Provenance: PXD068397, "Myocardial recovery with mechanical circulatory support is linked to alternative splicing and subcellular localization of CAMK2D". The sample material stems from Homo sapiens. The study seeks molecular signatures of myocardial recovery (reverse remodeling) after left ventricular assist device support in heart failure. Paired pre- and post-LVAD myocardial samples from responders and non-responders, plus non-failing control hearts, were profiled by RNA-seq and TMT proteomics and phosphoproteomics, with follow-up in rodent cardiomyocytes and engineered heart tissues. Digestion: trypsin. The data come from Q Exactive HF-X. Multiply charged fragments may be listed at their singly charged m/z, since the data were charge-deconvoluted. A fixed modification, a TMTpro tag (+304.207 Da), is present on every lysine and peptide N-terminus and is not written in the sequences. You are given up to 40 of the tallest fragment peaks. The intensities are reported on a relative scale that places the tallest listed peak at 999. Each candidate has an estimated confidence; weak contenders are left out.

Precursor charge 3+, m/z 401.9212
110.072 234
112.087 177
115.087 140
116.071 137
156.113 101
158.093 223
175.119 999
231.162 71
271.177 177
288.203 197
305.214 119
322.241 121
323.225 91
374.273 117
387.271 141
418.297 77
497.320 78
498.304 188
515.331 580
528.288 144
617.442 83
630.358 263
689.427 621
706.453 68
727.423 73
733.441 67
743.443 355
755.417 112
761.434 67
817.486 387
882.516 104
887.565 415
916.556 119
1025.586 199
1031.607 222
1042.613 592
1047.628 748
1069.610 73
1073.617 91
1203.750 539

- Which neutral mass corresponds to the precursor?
  1202.742 Da, calculated as (m/z − 1.00728) × 3.

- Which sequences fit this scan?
  RLDQVIR 99%

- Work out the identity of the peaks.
  112.087 imm R-NH3, 158.093 y1-NH3, 175.119 y1, 231.162 b1(2+), 271.177 y2-NH3, 288.203 y2, 305.214 tag ion, 387.271 y3, 497.320 y4-H2O, 498.304 y4-NH3, 515.331 y4, 630.358 y5, 689.427 b3, 743.443 y6, 817.486 b4, 916.556 b5, 1203.750 precursor

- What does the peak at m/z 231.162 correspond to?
  m/z 231.162 represents b1(2+), namely the first residue (R), charge 2+.